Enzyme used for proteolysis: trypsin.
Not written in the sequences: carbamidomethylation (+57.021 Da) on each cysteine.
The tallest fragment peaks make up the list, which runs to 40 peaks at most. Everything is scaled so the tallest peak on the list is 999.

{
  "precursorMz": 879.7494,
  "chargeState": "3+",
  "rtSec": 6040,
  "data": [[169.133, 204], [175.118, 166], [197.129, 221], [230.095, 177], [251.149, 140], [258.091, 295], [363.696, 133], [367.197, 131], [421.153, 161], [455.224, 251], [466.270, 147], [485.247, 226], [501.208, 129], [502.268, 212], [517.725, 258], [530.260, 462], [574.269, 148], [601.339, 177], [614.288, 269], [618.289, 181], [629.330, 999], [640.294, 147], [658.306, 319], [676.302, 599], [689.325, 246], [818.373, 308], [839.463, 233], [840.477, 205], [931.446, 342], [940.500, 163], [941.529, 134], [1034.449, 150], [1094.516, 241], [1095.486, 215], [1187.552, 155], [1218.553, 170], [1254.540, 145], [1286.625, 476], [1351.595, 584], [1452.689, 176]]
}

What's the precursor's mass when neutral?
The value is 2636.226 Da, the product of (m/z − 1.00728) and 3.

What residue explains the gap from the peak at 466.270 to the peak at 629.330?
Here the gap is 163.060, a match for tyrosine (Y) with its residue mass of 163.063.

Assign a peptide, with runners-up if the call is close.
VPPTAYPLTGSSDPCYIEAYHLAD, high, 90%

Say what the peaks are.
ion	m/z
a(2)+	169.13
b(2)+	197.13
internal PC-CO	230.10
internal HL	251.15
internal PC	258.09
internal PPTA	367.20
internal PCY	421.15
y(4)+	455.22
b(5)+	466.27
internal AYHL	485.25
internal EAYH	501.21
internal PPTAY	530.26
y(5)+	618.29
b(6)+	629.33
y(11)++	676.30
y(6)+	689.33
y(7)+	818.37
b(8)+	839.46
y(8)+	931.45
y(9)+	1094.52
y(10)+	1254.54
b(13)+	1286.63
y(11)+	1351.60